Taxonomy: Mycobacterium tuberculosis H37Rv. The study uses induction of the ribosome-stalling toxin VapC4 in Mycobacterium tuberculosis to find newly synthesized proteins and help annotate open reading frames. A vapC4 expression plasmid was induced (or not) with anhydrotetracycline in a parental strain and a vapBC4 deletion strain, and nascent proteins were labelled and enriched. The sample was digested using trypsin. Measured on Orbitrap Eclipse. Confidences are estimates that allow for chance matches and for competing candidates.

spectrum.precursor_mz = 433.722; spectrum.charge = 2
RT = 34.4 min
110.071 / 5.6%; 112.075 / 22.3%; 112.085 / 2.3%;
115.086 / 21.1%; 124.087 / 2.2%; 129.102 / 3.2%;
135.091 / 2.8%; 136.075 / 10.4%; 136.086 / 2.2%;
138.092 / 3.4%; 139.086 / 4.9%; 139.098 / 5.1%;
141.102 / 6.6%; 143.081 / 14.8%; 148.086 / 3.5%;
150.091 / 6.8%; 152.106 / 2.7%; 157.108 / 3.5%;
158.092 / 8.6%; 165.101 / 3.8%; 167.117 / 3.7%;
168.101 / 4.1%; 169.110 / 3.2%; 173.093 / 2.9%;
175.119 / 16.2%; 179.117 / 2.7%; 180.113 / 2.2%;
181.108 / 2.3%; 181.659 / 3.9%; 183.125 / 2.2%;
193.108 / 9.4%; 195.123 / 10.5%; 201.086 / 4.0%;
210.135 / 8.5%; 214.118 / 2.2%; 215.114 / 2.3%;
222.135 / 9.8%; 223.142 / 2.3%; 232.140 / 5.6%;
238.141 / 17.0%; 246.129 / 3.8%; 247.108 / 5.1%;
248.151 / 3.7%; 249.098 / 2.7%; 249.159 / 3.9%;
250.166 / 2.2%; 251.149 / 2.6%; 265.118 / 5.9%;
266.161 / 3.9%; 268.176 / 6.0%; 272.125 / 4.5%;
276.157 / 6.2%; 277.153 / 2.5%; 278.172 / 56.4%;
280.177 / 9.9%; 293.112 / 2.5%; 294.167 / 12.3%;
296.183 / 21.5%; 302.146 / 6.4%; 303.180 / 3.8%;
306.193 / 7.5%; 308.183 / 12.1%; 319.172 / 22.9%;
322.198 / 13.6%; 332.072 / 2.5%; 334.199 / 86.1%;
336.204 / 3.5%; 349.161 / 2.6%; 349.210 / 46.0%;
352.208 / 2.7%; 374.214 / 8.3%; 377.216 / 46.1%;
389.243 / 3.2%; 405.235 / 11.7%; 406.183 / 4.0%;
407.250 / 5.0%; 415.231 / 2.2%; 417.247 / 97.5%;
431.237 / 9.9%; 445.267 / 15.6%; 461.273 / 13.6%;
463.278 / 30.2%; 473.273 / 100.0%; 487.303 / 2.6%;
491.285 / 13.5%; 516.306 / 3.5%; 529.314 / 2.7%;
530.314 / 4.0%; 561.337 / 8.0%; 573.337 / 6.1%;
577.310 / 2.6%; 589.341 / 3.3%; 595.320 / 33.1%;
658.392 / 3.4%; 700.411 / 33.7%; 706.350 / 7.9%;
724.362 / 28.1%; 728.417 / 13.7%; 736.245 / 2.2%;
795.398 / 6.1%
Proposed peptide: AAEYLSGR 0.99
Mods: none
Calculated mass: 865.4294 Da
Explained intensity: 17%
Precursor neutral mass: 865.429 Da
Identified fragments: 115.086 [a2]; 136.075 [immonium Y]; 143.081 [b2]; 157.108 [y1-H2O]; 158.092 [y1-NH3]; 175.119 [y1]; 215.114 [y2-NH3]; 232.140 [y2]; 272.125 [b3]; 302.146 [y3-NH3]; 319.172 [y3]; 415.231 [y4-NH3]; 577.310 [y5-H2O]; 595.320 [y5]; 706.350 [y6-H2O]; 724.362 [y6]; 795.398 [y7]